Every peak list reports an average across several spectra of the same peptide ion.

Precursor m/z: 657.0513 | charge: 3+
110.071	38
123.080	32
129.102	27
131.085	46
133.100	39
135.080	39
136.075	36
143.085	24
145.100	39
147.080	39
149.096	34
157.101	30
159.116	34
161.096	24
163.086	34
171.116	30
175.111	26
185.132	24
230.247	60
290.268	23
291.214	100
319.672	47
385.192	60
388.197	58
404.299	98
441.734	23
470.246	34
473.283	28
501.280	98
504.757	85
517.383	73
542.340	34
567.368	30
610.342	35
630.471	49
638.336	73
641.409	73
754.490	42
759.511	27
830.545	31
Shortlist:
- [+144.1021]-DGALHMIGSLAEILLK[+144.1021]: 0.99
PTMs: an iTRAQ 4-plex tag on the N-terminus and an iTRAQ 4-plex tag on K16; Formula: C83[13C]6H153N21[15N]2O24S; Monoisotopic mass: 1968.1322 Da; Backbone bonds with an ion: 12 of 15; Order not fixed by the main ion series: D1-A3, S9-L10
Marked peaks:
y1	291.214
y2	404.299
y3	517.383
y4	630.471
y5	759.511
y6	830.545
b3	388.197
b4	501.280
b5	638.336
b5 2+	319.672
b6 2+	385.192
b7 2+	441.734
b8 2+	470.246
b9-H2O 2+	504.757
a4	473.283
a5	610.342
int IG	171.116
int AL	185.132
Imm-H	110.071

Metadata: The biological material was derived from Plasmodium falciparum. Fragmentation type: HCD.